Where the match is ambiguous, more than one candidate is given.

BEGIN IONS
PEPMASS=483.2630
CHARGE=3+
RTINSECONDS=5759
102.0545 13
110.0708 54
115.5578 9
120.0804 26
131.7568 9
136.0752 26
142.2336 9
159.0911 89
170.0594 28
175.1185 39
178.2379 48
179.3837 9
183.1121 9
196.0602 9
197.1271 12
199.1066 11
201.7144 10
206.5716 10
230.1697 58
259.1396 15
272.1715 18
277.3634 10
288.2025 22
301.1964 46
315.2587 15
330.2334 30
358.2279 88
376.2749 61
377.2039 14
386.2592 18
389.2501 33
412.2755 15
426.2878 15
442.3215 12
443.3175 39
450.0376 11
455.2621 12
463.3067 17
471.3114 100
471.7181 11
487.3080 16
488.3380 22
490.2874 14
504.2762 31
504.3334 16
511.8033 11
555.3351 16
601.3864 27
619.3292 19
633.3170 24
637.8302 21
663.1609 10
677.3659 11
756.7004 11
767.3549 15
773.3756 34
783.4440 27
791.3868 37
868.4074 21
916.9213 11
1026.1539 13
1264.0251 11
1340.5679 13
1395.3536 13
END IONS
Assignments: 175.1185 y1 +R, 389.2501 y3 +IT, 504.2762 y4 +D, 633.3170 y5 +E, 791.3868 y7 +GT, 358.2279 b2 +(+229.16)-GA, 471.3114 b3 +L, 259.1396 y2-NH3, 773.3756 y7-H2O, 330.2334 a2, 443.3175 a3, 102.0545 Imm-E, 159.0911 Imm-W, 230.1697 cleaved tag
Suggested sequence: (+229.16)-GALWGTEDITR
P(correct): 99%
Modified residues: a TMT 6/10/11-plex tag on the N-terminus
Formula: C61[13C]4H103N16[15N]O20
Mass error: +0.1 ppm
Matched intensity: 41%
Cleavages seen: 7 of 10
Residues whose order the peaks leave open: G1-A2, G5-T6, I9-T10

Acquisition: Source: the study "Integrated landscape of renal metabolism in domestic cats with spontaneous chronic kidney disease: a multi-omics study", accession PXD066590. Sample: Felis catus. Conditions of this sample: material: kidney cortex. Peptides were produced with trypsin as the protease. Acquisition instrument: Orbitrap Fusion Lumos.